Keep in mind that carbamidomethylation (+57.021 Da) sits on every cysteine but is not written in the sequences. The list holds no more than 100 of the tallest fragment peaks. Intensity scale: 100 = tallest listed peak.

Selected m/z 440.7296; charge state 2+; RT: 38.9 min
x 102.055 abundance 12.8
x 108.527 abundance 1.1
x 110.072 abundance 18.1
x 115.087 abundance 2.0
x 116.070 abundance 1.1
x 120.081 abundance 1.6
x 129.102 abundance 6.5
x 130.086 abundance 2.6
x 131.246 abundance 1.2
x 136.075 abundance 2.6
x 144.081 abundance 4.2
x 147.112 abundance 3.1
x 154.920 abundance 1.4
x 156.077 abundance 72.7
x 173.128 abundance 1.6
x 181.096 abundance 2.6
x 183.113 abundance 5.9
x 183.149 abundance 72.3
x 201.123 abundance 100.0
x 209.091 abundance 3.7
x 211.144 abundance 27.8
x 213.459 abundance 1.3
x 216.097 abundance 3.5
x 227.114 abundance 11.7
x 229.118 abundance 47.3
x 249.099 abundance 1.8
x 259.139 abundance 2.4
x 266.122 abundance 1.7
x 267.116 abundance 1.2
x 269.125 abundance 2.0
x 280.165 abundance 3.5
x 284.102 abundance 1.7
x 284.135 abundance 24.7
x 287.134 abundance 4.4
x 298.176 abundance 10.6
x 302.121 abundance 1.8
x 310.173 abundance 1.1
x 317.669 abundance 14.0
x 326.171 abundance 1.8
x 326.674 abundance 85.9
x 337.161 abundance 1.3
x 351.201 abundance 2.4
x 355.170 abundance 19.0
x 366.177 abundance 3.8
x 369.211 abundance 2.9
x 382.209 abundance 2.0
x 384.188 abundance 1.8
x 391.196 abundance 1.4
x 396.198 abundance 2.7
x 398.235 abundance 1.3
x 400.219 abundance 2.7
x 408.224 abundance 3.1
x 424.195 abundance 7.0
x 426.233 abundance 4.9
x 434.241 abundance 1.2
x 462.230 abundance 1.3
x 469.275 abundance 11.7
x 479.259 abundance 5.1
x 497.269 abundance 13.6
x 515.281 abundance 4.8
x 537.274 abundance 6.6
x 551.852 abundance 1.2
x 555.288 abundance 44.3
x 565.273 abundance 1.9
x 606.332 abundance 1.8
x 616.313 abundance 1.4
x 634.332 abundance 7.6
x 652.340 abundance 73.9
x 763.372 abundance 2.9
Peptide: VEPLSAGAH
Estimated probability: 99%
Modified residues: none
Molecular formula: C38H61N11O13
Monoisotopic mass: 879.4450 Da
Mass error: -0.4 ppm
Explained intensity: 87%
Backbone bonds with an ion: 7 of 8
Order taken from the database: L4-S5
What each peak is: 102.055 [imm(E)]; 110.072 [imm(H)]; 156.077 [y1]; 183.149 [internal PL-CO]; 201.123 [a2]; 211.144 [internal PL]; 216.097 [internal SAG]; 227.114 [y2]; 229.118 [b2]; 266.122 [y3-H2O]; 284.135 [y3]; 287.134 [internal SAGA]; 298.176 [a3]; 317.669 [y7-H2O(2+)]; 326.171 [b3]; 326.674 [y7(2+)]; 337.161 [y4-H2O]; 355.170 [y4]; 369.211 [internal PLSA]; 391.196 [y8(2+)]; 424.195 [y5-H2O]; 426.233 [internal PLSAG]; 497.269 [internal PLSAGA]; 537.274 [y6-H2O]; 555.288 [y6]; 634.332 [y7-H2O]; 652.340 [y7]; 763.372 [y8-H2O]

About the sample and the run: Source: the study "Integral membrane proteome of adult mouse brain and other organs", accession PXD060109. The sample originates from Mus musculus. Sample details: genotype: wild type; material: intestine; extract: integral membrane fraction (carbonate-extracted); time: adult. Proteolysis: trypsin.